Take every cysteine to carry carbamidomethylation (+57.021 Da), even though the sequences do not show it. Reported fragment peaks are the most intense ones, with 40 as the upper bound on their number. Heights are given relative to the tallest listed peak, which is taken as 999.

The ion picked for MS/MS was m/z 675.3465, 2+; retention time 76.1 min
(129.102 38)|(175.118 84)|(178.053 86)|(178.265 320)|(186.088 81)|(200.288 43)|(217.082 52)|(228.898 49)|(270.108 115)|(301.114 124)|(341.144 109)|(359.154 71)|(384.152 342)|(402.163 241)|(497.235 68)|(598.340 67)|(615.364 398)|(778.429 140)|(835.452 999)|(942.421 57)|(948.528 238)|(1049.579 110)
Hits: {"[Carbamyl]-AADTIGYPVMIR": 0.90}
Calculated mass: 1348.6809 Da; Mass error: -1.8 ppm; Cleavages seen: 7 of 11; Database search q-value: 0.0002; Protein match: Carbamoyl-phosphate synthase [ammonia], mitochondrial (Cps1, Q8C196); Organism: Mus musculus; Order taken from the database: A1-A2, P8-I11
Peaks accounted for: y7+ at 835.45, y5+ at 615.36, b4-H2O+ at 384.15, b4+ at 402.16, y8+ at 948.53, y6+ at 778.43, b3+ at 301.11, y9+ at 1049.58, y1+ at 175.12, b2+ at 186.09, b5-H2O+ at 497.24, y5-NH3+ at 598.34, int(DT) at 217.08

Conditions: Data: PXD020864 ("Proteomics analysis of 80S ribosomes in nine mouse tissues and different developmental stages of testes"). Sample: Mus musculus. 80S monosomes isolated; proteins extracted in urea buffer, trypsin digested, desalted on tC18 Sep-Pak; nanoLC (Easy-nLC 1200, PepMap C18 trap and 25 cm analytical column) coupled to Orbitrap Fusion Lumos. Conditions of this sample: material: liver; time: adult; extract: 80S ribosome (monosome) proteins. Enzyme used for proteolysis: trypsin. The instrument was Orbitrap Fusion Lumos, and the fragmentation method was HCD.